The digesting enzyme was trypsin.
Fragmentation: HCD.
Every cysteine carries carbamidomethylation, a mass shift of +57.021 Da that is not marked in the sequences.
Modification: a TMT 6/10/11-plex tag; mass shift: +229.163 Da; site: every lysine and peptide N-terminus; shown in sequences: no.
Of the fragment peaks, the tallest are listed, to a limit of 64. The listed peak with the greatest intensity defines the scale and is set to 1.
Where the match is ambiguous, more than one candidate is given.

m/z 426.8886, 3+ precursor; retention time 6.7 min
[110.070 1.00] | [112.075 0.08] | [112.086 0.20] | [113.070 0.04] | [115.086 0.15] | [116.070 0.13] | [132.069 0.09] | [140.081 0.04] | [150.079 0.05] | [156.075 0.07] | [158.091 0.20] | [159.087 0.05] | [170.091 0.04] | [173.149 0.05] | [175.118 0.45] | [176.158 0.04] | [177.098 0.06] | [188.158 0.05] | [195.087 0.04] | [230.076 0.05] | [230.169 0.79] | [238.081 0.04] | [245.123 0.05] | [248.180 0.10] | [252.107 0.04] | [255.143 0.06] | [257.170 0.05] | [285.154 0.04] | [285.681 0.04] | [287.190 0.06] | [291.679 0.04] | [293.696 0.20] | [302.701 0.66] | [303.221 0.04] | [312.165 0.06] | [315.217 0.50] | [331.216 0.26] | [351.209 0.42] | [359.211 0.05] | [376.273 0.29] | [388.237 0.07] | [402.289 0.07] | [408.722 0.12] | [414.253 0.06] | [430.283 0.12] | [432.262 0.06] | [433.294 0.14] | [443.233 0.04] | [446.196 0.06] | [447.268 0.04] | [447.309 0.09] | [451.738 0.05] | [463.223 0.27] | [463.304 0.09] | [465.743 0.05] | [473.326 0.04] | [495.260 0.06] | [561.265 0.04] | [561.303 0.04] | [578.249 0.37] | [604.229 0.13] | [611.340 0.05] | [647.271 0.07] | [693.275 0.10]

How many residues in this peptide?
Length: 9 residues.

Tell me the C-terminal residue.
That is arginine (R).

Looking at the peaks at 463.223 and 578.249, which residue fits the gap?
The spacing comes out at 115.026. That corresponds to aspartate (D), residue mass 115.027.

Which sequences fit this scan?
* TVRN(deam)DNSSR (confidence 99%)

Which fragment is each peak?
112.086: immonium R-NH3, 158.091: y1-NH3, 175.118: y1, 230.169: tag ion, 245.123: y2-NH3, 293.696: b3^2, 303.221: a1, 331.216: b1, 351.209: b4^2, 402.289: a2, 408.722: b5^2, 430.283: b2, 446.196: y4-NH3, 463.223: y4, 465.743: b6^2, 578.249: y5, 693.275: y6

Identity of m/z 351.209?
The signal at m/z 351.209 corresponds to b4^2, namely the first 4 residues (TVRN), charge 2+.

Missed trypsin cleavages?
The number of missed sites is 1: after R3.